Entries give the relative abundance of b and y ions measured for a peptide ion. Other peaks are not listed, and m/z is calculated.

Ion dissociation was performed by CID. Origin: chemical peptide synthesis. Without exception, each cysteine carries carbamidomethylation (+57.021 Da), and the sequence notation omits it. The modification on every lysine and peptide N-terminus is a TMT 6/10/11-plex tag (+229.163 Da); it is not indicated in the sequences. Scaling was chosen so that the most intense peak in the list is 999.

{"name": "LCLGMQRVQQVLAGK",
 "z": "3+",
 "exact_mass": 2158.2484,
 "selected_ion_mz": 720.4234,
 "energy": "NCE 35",
 "mzs": [343.254, 358.747, 376.276, 433.297, 503.285, 504.334, 536.340, 544.799, 594.333, 614.390, 616.369, 617.418, 658.362, 673.390, 678.420, 722.392, 743.940, 771.926, 772.451, 804.431, 828.468, 844.545, 863.987, 892.497, 909.008, 932.490, 972.604, 1071.672, 1088.591, 1187.659, 1315.718, 1542.845],
 "intensities": [327, 38, 230, 365, 211, 519, 38, 173, 58, 96, 173, 615, 192, 192, 96, 173, 77, 250, 692, 173, 653, 346, 211, 154, 999, 115, 115, 250, 38, 19, 38, 19],
 "assignment": ["b1", "y5^2", "y1", "y2", "b2", "y3", "y8^2", "b7^2", "b8^2", "y9^2", "b3", "y4", "b9^2", "b4", "y10^2", "b10^2", "y11^2", "b11^2", "y12^2", "b5", "b12^2", "y6", "b13^2", "b14^2", "y14^2", "b6", "y7", "y8", "b7", "b8", "b9", "b11"]}

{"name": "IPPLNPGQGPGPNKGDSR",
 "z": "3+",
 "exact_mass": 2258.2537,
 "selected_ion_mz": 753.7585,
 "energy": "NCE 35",
 "mzs": [262.151, 343.254, 578.817, 607.328, 650.444, 764.487, 805.416, 861.958, 910.484, 942.049, 959.011, 999.562, 1043.078, 1046.620, 1156.627, 1213.649, 1495.781],
 "intensities": [100, 120, 20, 30, 10, 30, 20, 20, 50, 10, 999, 320, 10, 10, 10, 20, 10],
 "assignment": ["y2", "b1", "y9^2", "y10^2", "b4", "b5", "y14^2", "y15^2", "y16^2", "b15^2", "y17^2", "b16^2", "b17^2", "b8", "y9", "y10", "y13"]}

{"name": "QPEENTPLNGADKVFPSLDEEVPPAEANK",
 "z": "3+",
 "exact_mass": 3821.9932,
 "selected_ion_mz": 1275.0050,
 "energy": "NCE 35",
 "mzs": [358.229, 376.276, 429.748, 478.274, 490.319, 561.356, 584.324, 656.851, 690.398, 713.367, 714.364, 761.435, 770.906, 814.422, 827.410, 858.488, 862.949, 926.994, 928.457, 936.483, 955.541, 976.528, 986.017, 1025.510, 1050.062, 1054.609, 1098.589, 1138.594, 1142.105, 1164.646, 1183.652, 1198.647, 1222.160, 1252.637, 1256.160, 1257.678, 1286.189, 1309.659, 1312.695, 1320.682, 1343.210, 1380.696, 1385.203, 1399.752, 1427.722, 1434.737, 1448.279, 1483.263, 1495.723, 1498.803, 1531.790, 1540.806, 1555.824, 1567.308, 1620.345, 1627.838, 1631.830, 1667.348, 1724.370, 1724.890, 1733.393, 1852.980, 1871.959, 1952.049, 1971.027],
 "intensities": [20, 30, 10, 40, 40, 70, 30, 20, 30, 50, 10, 40, 20, 20, 50, 90, 20, 160, 110, 30, 999, 230, 10, 20, 480, 140, 50, 80, 80, 310, 70, 80, 110, 200, 200, 120, 20, 20, 220, 70, 30, 20, 200, 20, 80, 809, 110, 30, 220, 40, 10, 40, 50, 30, 30, 20, 40, 40, 60, 240, 120, 20, 80, 30, 10],
 "assignment": ["b1", "y1", "y6^2", "y7^2", "y2", "y3", "b3", "y10^2", "y4", "b4", "y11^2", "y5", "y12^2", "y13^2", "b5", "y6", "y14^2", "b13^2", "b6", "y15^2", "y7", "b14^2", "y16^2", "b7", "b15^2", "y8", "b16^2", "b8", "b17^2", "y17^2", "y9", "b18^2", "y18^2", "b9", "b19^2", "y19^2", "y20^2", "b10", "y10", "b20^2", "y21^2", "b11", "b21^2", "y22^2", "y11", "b22^2", "y23^2", "b23^2", "b12", "y24^2", "b24^2", "y12", "y25^2", "b25^2", "y26^2", "y13", "b26^2", "b27^2", "b28^2", "y14", "y28^2", "b13", "y15", "b14", "y16"]}

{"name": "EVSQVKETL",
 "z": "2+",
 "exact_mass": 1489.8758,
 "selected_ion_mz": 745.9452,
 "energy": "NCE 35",
 "mzs": [359.213, 360.229, 458.281, 517.308, 545.313, 565.353, 566.842, 629.874, 673.372, 680.398, 719.450, 772.440, 818.518, 946.577, 1033.609, 1132.677],
 "intensities": [320, 60, 220, 10, 90, 440, 60, 999, 210, 390, 270, 180, 140, 80, 370, 260],
 "assignment": ["b1", "y4^2", "b2", "y7^2", "b3", "b6^2", "y8^2", "b7^2", "b4", "b8^2", "y4", "b5", "y5", "y6", "y7", "y8"]}